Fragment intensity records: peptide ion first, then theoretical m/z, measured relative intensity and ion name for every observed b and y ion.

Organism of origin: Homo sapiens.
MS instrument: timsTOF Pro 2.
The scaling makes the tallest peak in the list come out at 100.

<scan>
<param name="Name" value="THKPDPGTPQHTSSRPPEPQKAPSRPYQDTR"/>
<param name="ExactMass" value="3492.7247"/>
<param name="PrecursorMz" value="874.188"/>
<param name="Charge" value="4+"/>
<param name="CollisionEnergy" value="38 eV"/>
<mz_values>239.1139 276.1666 367.2088 579.2885 975.9745</mz_values>
<intensity_values>58 100 73 28 26</intensity_values>
<ion>"b2" "y2" "b3" "b5" "b18²⁺"</ion>
</scan>

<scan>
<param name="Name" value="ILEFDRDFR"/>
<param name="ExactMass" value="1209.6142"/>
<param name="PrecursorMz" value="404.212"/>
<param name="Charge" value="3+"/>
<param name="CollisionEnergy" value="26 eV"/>
<mz_values>297.1613 322.1874 428.2090 437.2143 492.7303 549.2723 708.3423 984.4534</mz_values>
<intensity_values>6 100 40 31 51 17 14 44</intensity_values>
<ion>"y4²⁺" "y2" "y6²⁺" "y3" "y7²⁺" "y8²⁺" "y5" "y7"</ion>
</scan>

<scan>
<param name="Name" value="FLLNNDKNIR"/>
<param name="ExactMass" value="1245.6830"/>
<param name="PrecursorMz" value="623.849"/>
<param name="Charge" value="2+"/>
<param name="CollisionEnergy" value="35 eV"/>
<mz_values>261.1598 402.2459 530.3409 645.3679 759.4108 873.4537 986.5378 1099.6218</mz_values>
<intensity_values>100 72 96 35 63 70 56 13</intensity_values>
<ion>"b2" "y3" "y4" "y5" "y6" "y7" "y8" "y9"</ion>
</scan>

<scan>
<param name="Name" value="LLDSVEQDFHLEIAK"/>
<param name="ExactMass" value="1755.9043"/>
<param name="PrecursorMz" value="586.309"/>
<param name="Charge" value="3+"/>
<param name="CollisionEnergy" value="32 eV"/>
<mz_values>331.2340 342.2024 460.2766 486.7611 573.3607 708.3619 710.4196 765.8754 857.4880 972.5149 1100.5735 1229.6161</mz_values>
<intensity_values>43 26 27 30 100 25 97 68 18 9 21 19</intensity_values>
<ion>"y3" "b3" "y4" "y8²⁺" "y5" "y12²⁺" "y6" "y13²⁺" "y7" "y8" "y9" "y10"</ion>
</scan>

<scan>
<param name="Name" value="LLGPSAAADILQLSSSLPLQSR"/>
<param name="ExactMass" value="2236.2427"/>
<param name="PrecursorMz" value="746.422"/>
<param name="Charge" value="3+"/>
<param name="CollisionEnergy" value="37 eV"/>
<mz_values>227.1754 262.1510 284.1969 300.6768 357.2189 390.2096 468.2816 503.2936 539.3188 600.3464 608.3382 610.3559 681.3930 713.4304 796.4199 800.4625 814.4543 885.4915 887.4945 909.5040 974.5266 977.5338 1022.5881 1087.6106 1150.6466 1215.6692 1263.7307 1328.7533 1350.7627 1556.8643 1627.9014 1637.9109</mz_values>
<intensity_values>2 2 11 16 8 11 5 15 10 100 4 10 7 10 17 20 5 2 25 30 35 2 8 12 13 7 2 9 4 5 5 2</intensity_values>
<ion>"b2" "y2" "b3" "y5²⁺" "y6²⁺" "y3" "b5" "y4" "b6" "y5" "y11²⁺" "b7" "b8" "y6" "b9" "y7" "y15²⁺" "y17²⁺" "y8" "b10" "y9" "y19²⁺" "b11" "y10" "b12" "y11" "b13" "y12" "b14" "y14" "y15" "b17"</ion>
</scan>

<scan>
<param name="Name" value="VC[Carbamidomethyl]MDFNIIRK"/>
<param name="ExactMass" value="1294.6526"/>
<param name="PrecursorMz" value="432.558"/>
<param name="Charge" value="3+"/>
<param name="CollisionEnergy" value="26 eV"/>
<mz_values>260.1064 303.2139 395.7503 416.2980 529.3820 643.4250 790.4934 905.5203 1036.5608</mz_values>
<intensity_values>44 36 65 79 100 89 40 36 52</intensity_values>
<ion>"b2" "y2" "y6²⁺" "y3" "y4" "y5" "y6" "y7" "y8"</ion>
</scan>

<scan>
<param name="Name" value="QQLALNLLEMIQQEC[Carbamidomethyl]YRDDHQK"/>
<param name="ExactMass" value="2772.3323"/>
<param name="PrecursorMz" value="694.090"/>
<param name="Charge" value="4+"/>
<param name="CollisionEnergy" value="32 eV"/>
<mz_values>275.1714 441.2456 668.3726 753.8231 875.8854 894.5407 996.9487 1023.5833</mz_values>
<intensity_values>72 54 100 15 72 71 65 16</intensity_values>
<ion>"y2" "b4" "b6" "y11²⁺" "y13²⁺" "b8" "y15²⁺" "b9"</ion>
</scan>

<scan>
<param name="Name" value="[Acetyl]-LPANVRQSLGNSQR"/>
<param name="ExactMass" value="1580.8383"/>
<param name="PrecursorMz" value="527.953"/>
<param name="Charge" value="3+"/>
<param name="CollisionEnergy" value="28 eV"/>
<mz_values>324.1918 381.1987 438.2347 523.2785 537.3031 572.8127 640.3413 704.3706 713.8791 889.4486 1045.5497</mz_values>
<intensity_values>18 13 100 42 61 10 27 33 10 14 12</intensity_values>
<ion>"b3" "y7²⁺" "b4" "y9²⁺" "b5" "y10²⁺" "b12²⁺" "b13²⁺" "y13²⁺" "y8" "y9"</ion>
</scan>

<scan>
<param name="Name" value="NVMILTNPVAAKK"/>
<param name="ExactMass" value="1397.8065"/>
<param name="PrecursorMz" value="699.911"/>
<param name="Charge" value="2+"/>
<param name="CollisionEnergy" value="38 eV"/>
<mz_values>214.1186 275.2078 345.1591 417.2820 458.2432 613.4032 828.4938 941.5778 1054.6619 1185.7024</mz_values>
<intensity_values>43 20 94 32 49 100 35 87 61 97</intensity_values>
<ion>"b2" "y2" "b3" "y4" "b4" "y6" "y8" "y9" "y10" "y11"</ion>
</scan>

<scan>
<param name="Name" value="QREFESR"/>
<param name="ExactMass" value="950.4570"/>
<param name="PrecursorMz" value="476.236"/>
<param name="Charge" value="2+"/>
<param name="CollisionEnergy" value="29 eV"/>
<mz_values>262.1510 414.2096 538.2620 561.2780 667.3046 690.3206 777.3526 823.4057</mz_values>
<intensity_values>66 100 32 13 36 86 13 17</intensity_values>
<ion>"y2" "b3" "y4" "b4" "y5" "b5" "b6" "y6"</ion>
</scan>

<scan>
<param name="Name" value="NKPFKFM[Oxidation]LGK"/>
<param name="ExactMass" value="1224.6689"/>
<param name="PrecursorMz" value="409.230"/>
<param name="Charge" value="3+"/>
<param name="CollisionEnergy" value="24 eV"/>
<mz_values>317.2183 370.2122 443.7464 464.2537 487.2664 492.2728 611.3221 739.4171 886.4855</mz_values>
<intensity_values>70 100 80 34 30 32 63 73 31</intensity_values>
<ion>"y3" "y6²⁺" "y7²⁺" "y4" "b4" "y8²⁺" "y5" "y6" "y7"</ion>
</scan>